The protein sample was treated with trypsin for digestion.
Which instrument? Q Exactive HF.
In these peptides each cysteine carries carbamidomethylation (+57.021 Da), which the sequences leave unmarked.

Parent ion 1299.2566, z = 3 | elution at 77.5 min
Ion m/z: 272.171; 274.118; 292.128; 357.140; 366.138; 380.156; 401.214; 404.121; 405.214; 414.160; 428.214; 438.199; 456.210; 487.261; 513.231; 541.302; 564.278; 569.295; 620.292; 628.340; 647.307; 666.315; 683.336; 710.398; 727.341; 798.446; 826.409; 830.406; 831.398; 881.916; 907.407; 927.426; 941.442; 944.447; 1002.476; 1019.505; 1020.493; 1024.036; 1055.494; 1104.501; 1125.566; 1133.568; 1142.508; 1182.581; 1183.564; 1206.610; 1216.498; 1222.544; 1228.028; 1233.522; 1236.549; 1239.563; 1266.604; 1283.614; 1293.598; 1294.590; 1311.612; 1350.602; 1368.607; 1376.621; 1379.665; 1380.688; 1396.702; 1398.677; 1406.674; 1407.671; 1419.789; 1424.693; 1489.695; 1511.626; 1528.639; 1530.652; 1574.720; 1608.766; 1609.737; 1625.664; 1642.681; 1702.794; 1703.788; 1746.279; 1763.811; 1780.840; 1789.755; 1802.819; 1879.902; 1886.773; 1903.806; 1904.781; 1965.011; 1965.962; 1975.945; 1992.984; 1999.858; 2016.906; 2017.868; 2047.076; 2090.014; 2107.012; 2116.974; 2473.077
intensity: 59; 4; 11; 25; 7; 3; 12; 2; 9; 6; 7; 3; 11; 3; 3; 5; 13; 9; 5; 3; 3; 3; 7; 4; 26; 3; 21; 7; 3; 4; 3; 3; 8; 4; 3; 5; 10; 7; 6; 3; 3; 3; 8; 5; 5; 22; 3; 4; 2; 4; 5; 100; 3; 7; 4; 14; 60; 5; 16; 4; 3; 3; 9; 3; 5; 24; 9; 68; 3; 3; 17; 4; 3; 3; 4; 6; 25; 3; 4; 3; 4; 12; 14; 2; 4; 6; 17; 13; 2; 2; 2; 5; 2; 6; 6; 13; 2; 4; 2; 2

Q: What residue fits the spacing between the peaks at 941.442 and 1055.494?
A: The difference is 114.052, which corresponds to asparagine (N), residue mass 114.043.

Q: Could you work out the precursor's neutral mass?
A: 3894.748 Da, obtained as 3 × (m/z − 1.00728).

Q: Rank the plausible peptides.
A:
* QYISWANRYEIPSGDVLNFNCEPSNDVYYEPR (0.99)

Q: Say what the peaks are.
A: 272.171 (y2), 274.118 (b2-H2O), 292.128 (b2), 357.140 (int(PSGD)), 401.214 (y3), 404.121 (int(NCE)), 405.214 (b3), 414.160 (int(PSND)), 456.210 (int(PSGDV)), 513.231 (int(PSNDV)), 564.278 (y4), 569.295 (int(PSGDVL)), 620.292 (y10 2+), 647.307 (b10-H2O 2+), 727.341 (y5), 826.409 (y6), 881.916 (b15-H2O 2+), 941.442 (y7), 1002.476 (b8-NH3), 1019.505 (b8), 1055.494 (y8), 1142.508 (y9), 1182.581 (b9), 1222.544 (y10-NH3), 1228.028 (y21-NH3 2+), 1236.549 (y21 2+), 1239.563 (y10), 1283.614 (a10), 1293.598 (p-NH3 3+), 1294.590 (b10-NH3), 1311.612 (b10), 1350.602 (y11-H2O), 1368.607 (y11), 1396.702 (a11), 1406.674 (b11-H2O), 1407.671 (b11-NH3), 1424.693 (b11), 1511.626 (y12-NH3), 1528.639 (y12), 1608.766 (b13), 1609.737 (y27 2+), 1625.664 (y13-NH3), 1642.681 (y13), 1702.794 (y28 2+), 1746.279 (y29 2+), 1763.811 (b15-NH3), 1780.840 (b15), 1789.755 (y14), 1802.819 (y30 2+), 1879.902 (b16), 1886.773 (y15-NH3), 1903.806 (y15), 1975.945 (b17-NH3), 1992.984 (b17), 1999.858 (y16-NH3), 2016.906 (y16), 2090.014 (b18-NH3), 2107.012 (b18)

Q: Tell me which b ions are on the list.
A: b2, b3, b8, b9, b10, b11, b13, b15, b16, b17 and b18.

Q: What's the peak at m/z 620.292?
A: The peak at m/z 620.292 belongs to y10 2+, i.e. the last 10 residues (PSNDVYYEPR), charge 2+.

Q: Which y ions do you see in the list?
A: y2, y3, y4, y5, y6, y7, y8, y9, y10, y11, y12, y13, y14, y15, y16, y21, y27, y28, y29 and y30.

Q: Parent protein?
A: Uncharacterized protein (DPMN_152533, A0A9D4FJQ2), residues 501 to 532 (other genes whose proteins hold it: 1).